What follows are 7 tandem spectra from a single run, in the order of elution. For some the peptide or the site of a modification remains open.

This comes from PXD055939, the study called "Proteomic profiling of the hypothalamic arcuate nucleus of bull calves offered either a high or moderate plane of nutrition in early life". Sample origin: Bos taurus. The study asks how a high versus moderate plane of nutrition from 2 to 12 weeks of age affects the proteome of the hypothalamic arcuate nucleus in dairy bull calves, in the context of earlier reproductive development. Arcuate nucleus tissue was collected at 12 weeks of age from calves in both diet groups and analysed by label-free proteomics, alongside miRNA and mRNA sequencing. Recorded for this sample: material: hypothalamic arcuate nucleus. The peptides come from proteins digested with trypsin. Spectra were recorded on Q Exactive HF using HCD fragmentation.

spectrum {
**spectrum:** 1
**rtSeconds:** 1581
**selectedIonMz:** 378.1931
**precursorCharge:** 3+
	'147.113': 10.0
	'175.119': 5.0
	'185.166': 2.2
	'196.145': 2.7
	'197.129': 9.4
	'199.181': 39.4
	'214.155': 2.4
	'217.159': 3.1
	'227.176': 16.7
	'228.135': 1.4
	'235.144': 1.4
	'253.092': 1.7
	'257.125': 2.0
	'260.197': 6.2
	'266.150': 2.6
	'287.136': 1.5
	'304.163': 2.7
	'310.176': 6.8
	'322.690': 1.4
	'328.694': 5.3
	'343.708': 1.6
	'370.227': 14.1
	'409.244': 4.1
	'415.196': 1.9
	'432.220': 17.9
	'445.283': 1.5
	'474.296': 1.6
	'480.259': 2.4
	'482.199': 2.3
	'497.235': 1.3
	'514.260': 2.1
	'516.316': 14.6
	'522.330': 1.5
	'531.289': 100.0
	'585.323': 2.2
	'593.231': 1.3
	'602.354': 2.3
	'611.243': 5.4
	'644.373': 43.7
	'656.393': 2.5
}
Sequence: TDHGAEIVYK
Reliability: good
Could also be: none
Chemical formula: C50H77N13O17
Monoisotopic mass: 1131.5560 Da
Precursor mass error: +1.3 ppm
Intensity explained: 9%
Bond coverage: 5 of 9
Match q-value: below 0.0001
Ions assigned:
mz,ion
147.11,y(1)
310.18,y(2)
409.24,y(3)
522.33,y(4)
482.20,b(5)
611.24,b(6)
593.23,b(6)-18

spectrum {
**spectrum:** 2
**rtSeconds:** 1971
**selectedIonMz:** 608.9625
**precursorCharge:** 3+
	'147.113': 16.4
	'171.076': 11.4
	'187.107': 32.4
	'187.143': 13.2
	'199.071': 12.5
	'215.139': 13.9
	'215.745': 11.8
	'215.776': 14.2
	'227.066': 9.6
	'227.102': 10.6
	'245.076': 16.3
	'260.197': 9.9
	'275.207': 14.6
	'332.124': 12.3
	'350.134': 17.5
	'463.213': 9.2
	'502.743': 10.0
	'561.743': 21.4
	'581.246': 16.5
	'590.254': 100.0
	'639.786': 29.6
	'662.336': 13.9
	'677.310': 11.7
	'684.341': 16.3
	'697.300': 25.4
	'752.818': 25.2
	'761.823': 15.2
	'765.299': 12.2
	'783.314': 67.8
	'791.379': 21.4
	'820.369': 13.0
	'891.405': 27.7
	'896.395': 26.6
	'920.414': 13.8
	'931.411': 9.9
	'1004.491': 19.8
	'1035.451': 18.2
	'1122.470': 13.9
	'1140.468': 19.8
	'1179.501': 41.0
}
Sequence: ARGGEAAAYSTLGQTDEK
Reliability: tentative
Could also be: none
Ions assigned:
mz,ion
147.11,y(1)
677.31,y(6)
684.34,b(8)
Apparently also in the isolation window: ESDDKPEIEDVGSDEEEEEKK [z=4] - y(2) 275.21, y(5) 662.34, y(6) 791.38, y(8) 1035.45, y(10) 1179.50

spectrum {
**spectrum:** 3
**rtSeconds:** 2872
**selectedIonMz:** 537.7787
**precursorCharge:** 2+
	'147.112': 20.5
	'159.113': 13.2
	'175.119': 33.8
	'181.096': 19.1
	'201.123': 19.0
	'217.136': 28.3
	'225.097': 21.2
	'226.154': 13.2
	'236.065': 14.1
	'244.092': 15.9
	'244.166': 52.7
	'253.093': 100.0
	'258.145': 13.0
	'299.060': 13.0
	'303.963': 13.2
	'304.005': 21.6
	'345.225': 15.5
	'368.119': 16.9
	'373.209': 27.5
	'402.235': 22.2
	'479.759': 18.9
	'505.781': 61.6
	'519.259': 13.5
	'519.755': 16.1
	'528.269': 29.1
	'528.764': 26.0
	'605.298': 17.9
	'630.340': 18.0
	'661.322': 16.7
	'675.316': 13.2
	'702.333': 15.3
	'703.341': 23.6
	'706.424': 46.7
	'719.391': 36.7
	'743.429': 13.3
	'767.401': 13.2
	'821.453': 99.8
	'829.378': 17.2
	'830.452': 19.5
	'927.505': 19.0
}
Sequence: M[Oxidation]PSLDISAPK
Reliability: firm
Could also be: none
Chemical formula: C46H79N11O16S
Monoisotopic mass: 1073.5427 Da
Precursor mass error: +0.1 ppm
Intensity explained: 28%
Bond coverage: 7 of 9
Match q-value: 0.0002
Ions assigned:
mz,ion
147.11,y(1)
244.17,y(2)
402.24,y(4)
630.34,y(6)
743.43,y(7)
830.45,y(8)
927.51,y(9)
226.15,y(2)-18
181.10,b(2)-64
505.78,prec-64(2+)
528.76,prec-18(2+)

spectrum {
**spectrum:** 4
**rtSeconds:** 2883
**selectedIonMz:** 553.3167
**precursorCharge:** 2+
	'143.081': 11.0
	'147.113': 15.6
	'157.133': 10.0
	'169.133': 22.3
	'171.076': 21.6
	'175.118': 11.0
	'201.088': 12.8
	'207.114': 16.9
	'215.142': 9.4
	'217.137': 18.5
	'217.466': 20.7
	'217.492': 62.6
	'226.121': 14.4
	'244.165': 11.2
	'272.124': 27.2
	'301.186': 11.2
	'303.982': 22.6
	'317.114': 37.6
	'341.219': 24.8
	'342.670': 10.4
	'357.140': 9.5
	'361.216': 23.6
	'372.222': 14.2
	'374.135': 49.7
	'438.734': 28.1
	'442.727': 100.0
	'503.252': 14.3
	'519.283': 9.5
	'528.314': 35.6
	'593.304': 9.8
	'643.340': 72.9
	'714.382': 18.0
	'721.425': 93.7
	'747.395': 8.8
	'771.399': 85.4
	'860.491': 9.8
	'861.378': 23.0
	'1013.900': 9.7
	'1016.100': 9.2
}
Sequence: EAALPPVSPPK
Reliability: firm
Could also be: none
Chemical formula: C51H84N12O15
Monoisotopic mass: 1104.6179 Da
Precursor mass error: +0.8 ppm
Intensity explained: 21%
Bond coverage: 6 of 10
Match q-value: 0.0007
Ions assigned:
mz,ion
147.11,y(1)
244.17,y(2)
341.22,y(3)
721.43,y(7)
361.22,y(7)(2+)
201.09,b(2)
272.12,b(3)
747.40,b(8)-18

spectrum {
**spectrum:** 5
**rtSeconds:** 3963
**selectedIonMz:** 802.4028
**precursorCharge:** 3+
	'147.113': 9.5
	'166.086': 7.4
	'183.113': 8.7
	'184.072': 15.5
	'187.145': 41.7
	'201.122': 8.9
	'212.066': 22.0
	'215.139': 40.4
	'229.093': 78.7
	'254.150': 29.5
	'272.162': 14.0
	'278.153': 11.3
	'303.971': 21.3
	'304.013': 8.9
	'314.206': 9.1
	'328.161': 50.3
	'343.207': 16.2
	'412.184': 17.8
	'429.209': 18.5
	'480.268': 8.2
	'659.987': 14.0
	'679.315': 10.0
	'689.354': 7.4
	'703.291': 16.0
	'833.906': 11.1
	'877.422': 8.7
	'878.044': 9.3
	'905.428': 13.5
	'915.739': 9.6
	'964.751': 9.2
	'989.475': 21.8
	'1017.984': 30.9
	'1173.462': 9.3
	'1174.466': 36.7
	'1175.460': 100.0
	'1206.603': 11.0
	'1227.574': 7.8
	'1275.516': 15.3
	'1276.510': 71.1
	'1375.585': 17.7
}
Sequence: LSAVGPAGSGGPNLEALDM[Oxidation]TAHPAR
Reliability: good
Could also be: none
Chemical formula: C101H165N31O35S
Monoisotopic mass: 2404.1805 Da
Precursor mass error: +2.5 ppm
Intensity explained: 18%
Bond coverage: 8 of 24
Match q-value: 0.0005
Ions assigned:
mz,ion
343.21,y(3)
480.27,y(4)
1227.57,y(11)
905.43,y(18)(2+)
989.48,y(20)(2+)
1017.98,y(21)(2+)
201.12,b(2)
272.16,b(3)
183.11,b(2)-18
254.15,b(3)-18

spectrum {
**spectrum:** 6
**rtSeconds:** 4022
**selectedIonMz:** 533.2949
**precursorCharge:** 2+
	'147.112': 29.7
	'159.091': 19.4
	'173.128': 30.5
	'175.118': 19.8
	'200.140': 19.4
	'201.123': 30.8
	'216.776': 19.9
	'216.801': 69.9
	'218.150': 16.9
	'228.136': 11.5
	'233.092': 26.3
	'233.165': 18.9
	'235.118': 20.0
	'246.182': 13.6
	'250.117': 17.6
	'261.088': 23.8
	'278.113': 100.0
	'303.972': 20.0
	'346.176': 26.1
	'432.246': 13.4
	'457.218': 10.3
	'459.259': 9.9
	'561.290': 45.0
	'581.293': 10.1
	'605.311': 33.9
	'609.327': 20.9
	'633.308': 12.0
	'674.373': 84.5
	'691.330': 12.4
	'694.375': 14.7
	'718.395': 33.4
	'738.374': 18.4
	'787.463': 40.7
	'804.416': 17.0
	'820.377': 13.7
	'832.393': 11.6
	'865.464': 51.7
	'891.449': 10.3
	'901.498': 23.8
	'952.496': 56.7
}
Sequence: ISFLTEEVK
Reliability: firm
Could also be: none
Chemical formula: C49H80N10O16
Monoisotopic mass: 1064.5754 Da
Precursor mass error: -0.1 ppm
Intensity explained: 26%
Bond coverage: 6 of 8
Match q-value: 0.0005
Ions assigned:
mz,ion
147.11,y(1)
246.18,y(2)
605.31,y(5)
718.40,y(6)
865.46,y(7)
952.50,y(8)
201.12,b(2)
173.13,a(2)

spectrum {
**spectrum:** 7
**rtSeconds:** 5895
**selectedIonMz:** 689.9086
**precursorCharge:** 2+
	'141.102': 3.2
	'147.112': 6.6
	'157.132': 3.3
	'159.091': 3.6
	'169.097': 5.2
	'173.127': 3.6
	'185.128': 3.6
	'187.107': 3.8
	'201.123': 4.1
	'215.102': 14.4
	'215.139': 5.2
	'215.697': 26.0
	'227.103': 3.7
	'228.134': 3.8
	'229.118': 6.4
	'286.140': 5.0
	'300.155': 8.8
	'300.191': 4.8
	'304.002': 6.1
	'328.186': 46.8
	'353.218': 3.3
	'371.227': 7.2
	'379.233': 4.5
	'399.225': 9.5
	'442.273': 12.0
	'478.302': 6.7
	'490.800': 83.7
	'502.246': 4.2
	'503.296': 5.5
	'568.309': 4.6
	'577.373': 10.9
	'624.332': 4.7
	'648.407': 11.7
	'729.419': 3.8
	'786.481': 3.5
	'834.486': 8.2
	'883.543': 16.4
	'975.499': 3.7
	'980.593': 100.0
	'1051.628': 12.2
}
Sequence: VDLAPPALVVAWK
Reliability: firm
Could also be: none
Chemical formula: C67H107N15O16
Monoisotopic mass: 1377.8020 Da
Precursor mass error: +0.5 ppm
Intensity explained: 80%
Bond coverage: 7 of 12
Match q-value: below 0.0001
Ions assigned:
mz,ion
147.11,y(1)
503.30,y(4)
786.48,y(7)
883.54,y(8)
442.27,y(8)(2+)
980.59,y(9)
490.80,y(9)(2+)
1051.63,y(10)
215.10,b(2)
328.19,b(3)
399.23,b(4)
187.11,a(2)
300.19,a(3)
371.23,a(4)
141.10,int(AP-28)
157.13,int(LA-28)
169.10,int(AP)
185.13,int(LA)
201.12,int(DL-28)
229.12,int(DL)
300.16,int(DLA)
379.23,int(LAPP)
478.30,int(PPALV)
577.37,int(PPALVV)
159.09,imm(W)